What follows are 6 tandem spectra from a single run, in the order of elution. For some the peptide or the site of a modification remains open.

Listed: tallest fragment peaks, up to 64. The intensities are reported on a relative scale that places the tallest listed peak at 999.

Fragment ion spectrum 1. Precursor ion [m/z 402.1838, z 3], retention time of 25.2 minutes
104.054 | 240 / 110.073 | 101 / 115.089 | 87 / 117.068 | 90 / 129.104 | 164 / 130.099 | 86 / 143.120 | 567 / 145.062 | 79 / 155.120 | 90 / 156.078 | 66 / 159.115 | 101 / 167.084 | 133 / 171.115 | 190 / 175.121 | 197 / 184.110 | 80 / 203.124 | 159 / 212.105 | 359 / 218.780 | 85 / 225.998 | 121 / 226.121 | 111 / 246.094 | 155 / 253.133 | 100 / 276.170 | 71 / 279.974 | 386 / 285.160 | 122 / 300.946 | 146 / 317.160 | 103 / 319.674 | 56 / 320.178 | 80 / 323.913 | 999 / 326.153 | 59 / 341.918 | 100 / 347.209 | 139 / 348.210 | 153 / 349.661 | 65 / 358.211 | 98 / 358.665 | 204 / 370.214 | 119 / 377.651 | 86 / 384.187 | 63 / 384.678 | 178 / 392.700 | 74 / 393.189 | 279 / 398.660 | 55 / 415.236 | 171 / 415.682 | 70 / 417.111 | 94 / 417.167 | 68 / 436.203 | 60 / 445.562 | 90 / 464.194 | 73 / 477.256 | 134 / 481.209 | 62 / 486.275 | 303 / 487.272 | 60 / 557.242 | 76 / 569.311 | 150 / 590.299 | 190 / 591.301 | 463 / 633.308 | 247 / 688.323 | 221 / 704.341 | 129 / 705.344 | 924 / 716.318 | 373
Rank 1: GSVMNPNDHPH
Est. probability: 0.75
Peak identities:
- 104.054: imm. M
- 110.073: imm. H
- 117.068: a2
- 145.062: b2
- 156.078: y1
- 226.121: b3-H2O
- 253.133: y2
- 349.661: y6-H2O^2
- 358.665: y6^2
- 415.682: y7^2
- 481.209: y8^2
- 716.318: y6

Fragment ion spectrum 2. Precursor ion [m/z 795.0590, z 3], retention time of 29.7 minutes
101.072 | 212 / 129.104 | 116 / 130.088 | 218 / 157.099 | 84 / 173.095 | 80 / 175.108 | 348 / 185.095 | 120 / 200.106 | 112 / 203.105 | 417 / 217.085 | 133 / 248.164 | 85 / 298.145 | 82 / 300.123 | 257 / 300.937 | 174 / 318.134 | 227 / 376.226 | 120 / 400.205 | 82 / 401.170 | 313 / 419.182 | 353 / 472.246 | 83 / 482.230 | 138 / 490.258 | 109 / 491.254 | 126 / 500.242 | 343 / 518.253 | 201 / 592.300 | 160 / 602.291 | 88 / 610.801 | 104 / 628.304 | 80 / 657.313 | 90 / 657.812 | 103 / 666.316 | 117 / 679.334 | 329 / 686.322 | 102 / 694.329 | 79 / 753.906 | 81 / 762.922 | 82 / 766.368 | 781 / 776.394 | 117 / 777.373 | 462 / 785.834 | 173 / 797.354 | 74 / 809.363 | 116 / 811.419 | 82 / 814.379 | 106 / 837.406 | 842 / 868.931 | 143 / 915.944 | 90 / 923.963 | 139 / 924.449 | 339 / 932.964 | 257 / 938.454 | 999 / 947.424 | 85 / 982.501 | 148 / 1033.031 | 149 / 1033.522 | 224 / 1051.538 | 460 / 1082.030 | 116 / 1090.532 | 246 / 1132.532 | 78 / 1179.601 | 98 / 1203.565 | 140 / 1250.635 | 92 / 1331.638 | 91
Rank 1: TTDTVQDDKQAQLTASSTDQTK selected as M+1
Est. probability: 0.99
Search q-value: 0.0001
Order not fixed by the main ion series: K9-Q10, T21-K22
Peak identities:
- 101.072: imm. Q
- 129.104: y1-H2O
- 130.088: y1-NH3
- 173.095: int(TA)
- 175.108: a2
- 185.095: b2-H2O
- 200.106: int(QA)
- 203.105: b2
- 217.085: int(TD)
- 248.164: y2
- 300.123: b3-H2O
- 318.134: b3
- 376.226: y3
- 401.170: b4-H2O
- 419.182: b4
- 490.258: a5
- 491.254: y4
- 500.242: b5-H2O
- 518.253: b5
- 592.300: y5
- 602.291: b11^2
- 628.304: b6-H2O
- 657.313: b12-H2O^2
- 657.812: b12-H2O^2 13C
- 666.316: b12^2
- 679.334: y6
- 753.906: y14^2
- 766.368: y7
- 811.419: y15^2
- 837.406: y8
- 868.931: y16^2
- 923.963: y17-H2O^2
- 924.449: y17-NH3^2
- 932.964: y17^2
- 938.454: y9
- 982.501: y18^2
- 1033.031: y19^2
- 1033.522: y10-H2O
- 1051.538: y10
- 1082.030: y20-NH3^2
- 1090.532: y20^2
- 1132.532: b10
- 1179.601: y11
- 1203.565: b11
- 1250.635: y12
- 1331.638: b12

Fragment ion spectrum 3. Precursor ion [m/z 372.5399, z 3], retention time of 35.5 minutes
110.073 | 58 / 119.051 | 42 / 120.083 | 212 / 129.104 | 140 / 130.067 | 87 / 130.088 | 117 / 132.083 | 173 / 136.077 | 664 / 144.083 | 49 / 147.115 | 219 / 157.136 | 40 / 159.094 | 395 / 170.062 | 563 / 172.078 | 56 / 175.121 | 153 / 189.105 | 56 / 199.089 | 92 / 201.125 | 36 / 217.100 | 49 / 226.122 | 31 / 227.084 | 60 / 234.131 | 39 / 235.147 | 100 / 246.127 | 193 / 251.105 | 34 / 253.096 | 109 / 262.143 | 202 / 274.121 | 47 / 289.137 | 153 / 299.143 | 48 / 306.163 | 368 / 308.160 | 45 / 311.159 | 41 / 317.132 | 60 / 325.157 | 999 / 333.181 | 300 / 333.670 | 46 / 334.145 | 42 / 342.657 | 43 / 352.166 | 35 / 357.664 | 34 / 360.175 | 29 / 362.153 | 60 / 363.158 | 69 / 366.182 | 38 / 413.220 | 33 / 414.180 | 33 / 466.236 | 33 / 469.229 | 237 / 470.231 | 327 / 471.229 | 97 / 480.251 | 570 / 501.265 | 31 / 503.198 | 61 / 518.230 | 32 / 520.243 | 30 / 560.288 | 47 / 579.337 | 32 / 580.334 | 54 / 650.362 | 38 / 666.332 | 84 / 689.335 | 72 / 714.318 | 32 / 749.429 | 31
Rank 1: LDHVFEQVK selected as M+1
Est. probability: 0.35
Peak identities:
- 110.073: imm. H
- 120.083: imm. F
- 129.104: y1-H2O
- 130.088: y1-NH3
- 147.115: y1
- 201.125: a2
- 366.182: b3
- 501.265: y8^2
- 650.362: y5
- 749.429: y6

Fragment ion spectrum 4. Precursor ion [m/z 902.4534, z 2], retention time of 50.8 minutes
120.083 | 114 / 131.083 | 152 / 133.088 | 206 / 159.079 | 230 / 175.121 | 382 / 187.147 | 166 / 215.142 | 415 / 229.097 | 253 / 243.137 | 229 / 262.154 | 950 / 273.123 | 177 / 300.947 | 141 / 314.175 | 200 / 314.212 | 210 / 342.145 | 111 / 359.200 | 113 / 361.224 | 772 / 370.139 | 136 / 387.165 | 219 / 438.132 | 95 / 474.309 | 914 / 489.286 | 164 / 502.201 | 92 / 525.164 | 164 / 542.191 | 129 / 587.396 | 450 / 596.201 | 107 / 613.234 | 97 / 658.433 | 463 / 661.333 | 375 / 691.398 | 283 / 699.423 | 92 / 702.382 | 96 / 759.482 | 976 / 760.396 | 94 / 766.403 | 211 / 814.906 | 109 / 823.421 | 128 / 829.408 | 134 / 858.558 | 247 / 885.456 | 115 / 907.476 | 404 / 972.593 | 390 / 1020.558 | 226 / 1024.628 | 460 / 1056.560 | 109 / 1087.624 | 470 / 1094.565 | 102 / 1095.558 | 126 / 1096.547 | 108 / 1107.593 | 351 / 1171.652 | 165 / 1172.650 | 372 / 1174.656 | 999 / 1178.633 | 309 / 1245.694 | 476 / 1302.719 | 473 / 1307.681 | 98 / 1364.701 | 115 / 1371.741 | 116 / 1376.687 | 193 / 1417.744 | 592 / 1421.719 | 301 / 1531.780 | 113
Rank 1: SANNN(+0.98)GASDNVTALLVSR
Est. probability: 0.99
Precursor mass error: +9.1 ppm
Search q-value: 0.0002
Order not fixed by the main ion series: S1-A2
Peak identities:
- 131.083: a2
- 159.079: b2
- 175.121: y1
- 229.097: int(NN)
- 262.154: y2
- 273.123: b3
- 361.224: y3
- 370.139: b4-NH3
- 387.165: b4
- 474.309: y4
- 542.191: b6-NH3
- 587.396: y5
- 613.234: b7-NH3
- 658.433: y6
- 759.482: y7
- 766.403: y15^2
- 814.906: y16-NH3^2
- 823.421: y16^2
- 858.558: y8
- 972.593: y9
- 1087.624: y10
- 1174.656: y11
- 1245.694: y12
- 1302.719: y13
- 1417.744: y14
- 1531.780: y15

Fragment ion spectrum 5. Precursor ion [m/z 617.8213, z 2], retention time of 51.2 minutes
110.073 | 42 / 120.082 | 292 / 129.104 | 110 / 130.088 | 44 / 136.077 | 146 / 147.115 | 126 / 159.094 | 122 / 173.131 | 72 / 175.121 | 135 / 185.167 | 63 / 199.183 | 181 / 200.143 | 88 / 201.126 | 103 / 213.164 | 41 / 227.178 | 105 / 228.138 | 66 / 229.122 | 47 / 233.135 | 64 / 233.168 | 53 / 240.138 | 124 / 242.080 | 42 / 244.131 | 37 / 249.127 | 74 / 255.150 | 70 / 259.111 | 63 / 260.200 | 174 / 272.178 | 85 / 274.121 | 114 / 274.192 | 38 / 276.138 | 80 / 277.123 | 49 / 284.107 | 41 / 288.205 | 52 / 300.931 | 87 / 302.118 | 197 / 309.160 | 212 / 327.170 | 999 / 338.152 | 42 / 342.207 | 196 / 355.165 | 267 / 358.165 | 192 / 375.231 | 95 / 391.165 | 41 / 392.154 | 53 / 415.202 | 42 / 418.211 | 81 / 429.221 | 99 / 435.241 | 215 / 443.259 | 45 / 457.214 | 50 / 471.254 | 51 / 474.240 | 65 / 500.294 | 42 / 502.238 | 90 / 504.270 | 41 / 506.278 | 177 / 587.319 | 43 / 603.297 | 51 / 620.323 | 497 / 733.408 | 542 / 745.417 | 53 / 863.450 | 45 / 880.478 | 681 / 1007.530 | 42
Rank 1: SD(-18.01)GLFLNAPYR
Est. probability: 0.55
Competing matches: S(-18.01)DGLFLNAPYR - 0.30
The peaks do not settle the modification site.
Peak identities for the leading candidate:
- 120.082: imm. F
- 136.077: imm. Y
- 175.121: y1
- 242.080: b3
- 327.170: a4
- 355.165: b4
- 415.202: int(D(-18.01)GLF)
- 418.211: y3-NH3
- 435.241: y3
- 474.240: a5
- 502.238: b5
- 506.278: y4
- 603.297: y5-NH3
- 620.323: y5
- 733.408: y6
- 863.450: y7-NH3
- 880.478: y7

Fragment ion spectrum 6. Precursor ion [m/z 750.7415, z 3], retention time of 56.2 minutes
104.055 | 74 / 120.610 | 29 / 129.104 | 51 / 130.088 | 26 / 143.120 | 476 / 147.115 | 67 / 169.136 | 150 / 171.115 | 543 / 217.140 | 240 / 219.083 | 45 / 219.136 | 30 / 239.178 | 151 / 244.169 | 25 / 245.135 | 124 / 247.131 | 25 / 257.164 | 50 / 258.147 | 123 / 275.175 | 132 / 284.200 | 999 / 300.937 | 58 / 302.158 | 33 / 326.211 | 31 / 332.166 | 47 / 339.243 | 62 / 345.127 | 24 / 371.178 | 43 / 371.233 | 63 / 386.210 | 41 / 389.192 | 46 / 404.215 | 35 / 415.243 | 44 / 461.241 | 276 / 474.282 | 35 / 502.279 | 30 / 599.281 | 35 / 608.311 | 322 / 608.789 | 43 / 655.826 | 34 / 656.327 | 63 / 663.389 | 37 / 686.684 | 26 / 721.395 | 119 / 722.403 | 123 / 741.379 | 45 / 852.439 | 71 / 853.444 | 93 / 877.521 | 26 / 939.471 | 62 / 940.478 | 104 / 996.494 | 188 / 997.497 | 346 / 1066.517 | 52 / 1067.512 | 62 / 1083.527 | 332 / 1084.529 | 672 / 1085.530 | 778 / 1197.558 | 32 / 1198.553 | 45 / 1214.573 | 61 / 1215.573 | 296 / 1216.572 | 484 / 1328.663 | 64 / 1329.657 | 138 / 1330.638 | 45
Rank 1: SPWLQNYTGPNLTLFGSKPK selected as M+2
Est. probability: 0.35
Peak identities:
- 129.104: y1-H2O
- 130.088: y1-NH3
- 147.115: y1
- 244.169: y2
- 371.178: b3
- 663.389: y6
- 877.521: y8

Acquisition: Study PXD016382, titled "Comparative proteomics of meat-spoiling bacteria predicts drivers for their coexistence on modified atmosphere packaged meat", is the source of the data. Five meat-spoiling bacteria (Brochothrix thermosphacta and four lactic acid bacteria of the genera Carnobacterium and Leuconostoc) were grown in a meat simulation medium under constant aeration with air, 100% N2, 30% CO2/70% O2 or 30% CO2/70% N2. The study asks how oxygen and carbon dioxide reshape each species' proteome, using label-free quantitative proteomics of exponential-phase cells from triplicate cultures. Digestion was done with trypsin. Mass spectrometer: Q Exactive HF-X. Fragmentation method: HCD.